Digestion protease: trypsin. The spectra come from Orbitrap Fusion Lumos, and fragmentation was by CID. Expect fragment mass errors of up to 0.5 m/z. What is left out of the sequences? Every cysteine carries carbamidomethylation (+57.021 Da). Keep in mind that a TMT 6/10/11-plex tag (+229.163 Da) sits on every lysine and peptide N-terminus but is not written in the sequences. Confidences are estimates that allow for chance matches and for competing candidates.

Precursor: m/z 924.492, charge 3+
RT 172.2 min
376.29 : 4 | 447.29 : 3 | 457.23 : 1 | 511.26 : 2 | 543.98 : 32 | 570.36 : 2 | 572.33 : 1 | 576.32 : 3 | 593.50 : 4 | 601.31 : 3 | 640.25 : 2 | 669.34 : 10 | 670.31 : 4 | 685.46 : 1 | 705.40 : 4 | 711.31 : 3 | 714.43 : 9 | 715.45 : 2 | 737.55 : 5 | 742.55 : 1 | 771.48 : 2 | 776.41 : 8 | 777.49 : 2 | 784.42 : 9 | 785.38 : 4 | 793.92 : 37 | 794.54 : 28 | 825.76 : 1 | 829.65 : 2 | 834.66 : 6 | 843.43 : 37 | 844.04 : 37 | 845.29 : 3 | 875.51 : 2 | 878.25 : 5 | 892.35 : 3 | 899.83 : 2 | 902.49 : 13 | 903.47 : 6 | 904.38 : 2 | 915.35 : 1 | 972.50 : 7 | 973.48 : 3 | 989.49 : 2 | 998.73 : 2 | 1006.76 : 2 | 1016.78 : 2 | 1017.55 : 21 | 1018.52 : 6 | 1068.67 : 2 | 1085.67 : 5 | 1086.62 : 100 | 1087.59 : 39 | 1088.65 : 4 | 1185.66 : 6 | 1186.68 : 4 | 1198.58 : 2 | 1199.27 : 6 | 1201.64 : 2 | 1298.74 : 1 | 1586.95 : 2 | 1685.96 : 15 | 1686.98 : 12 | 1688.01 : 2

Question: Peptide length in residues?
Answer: Its length is 24 residues.

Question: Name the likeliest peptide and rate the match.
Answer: VSGQIGMDPSSGQLVPGGVAEEAK [confident, 99%]

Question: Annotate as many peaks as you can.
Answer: 376.29 y1, 447.29 y2, 543.98 y9 2+, 576.32 y3, 593.50 y10 2+, 601.31 b4, 705.40 y4, 714.43 b5, 715.45 b5 isotope, 737.55 b13 2+, 771.48 b6, 776.41 y5, 777.49 y5 isotope, 793.92 b14 2+, 834.66 b15-H2O 2+, 843.43 b15 2+, 875.51 y6, 878.25 y16 2+, 902.49 b7, 903.47 b7 isotope, 972.50 y8-NH3, 973.48 y8-NH3 isotope, 998.73 b19 2+, 1017.55 b8, 1018.52 b8 isotope, 1086.62 y9, 1087.59 y9 isotope, 1185.66 y10, 1186.68 y10 isotope, 1198.58 b23 2+, 1201.64 b10, 1298.74 y11, 1685.96 b15, 1686.98 b15 isotope

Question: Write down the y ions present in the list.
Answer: y1, y2, y3, y4, y5, y6, y9, y10, y11 and y16.

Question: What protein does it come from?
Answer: 2-iminobutanoate/2-iminopropanoate deaminase (Rida, P52759), residues 33 to 56 (not unique: other genes encoding it, 1).

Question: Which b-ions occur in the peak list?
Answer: b4, b5, b6, b7, b8, b10, b13, b14, b15, b19 and b23.

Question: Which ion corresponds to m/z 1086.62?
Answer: At m/z 1086.62: y9, corresponding to the last 9 residues (PGGVAEEAK), charge 1+.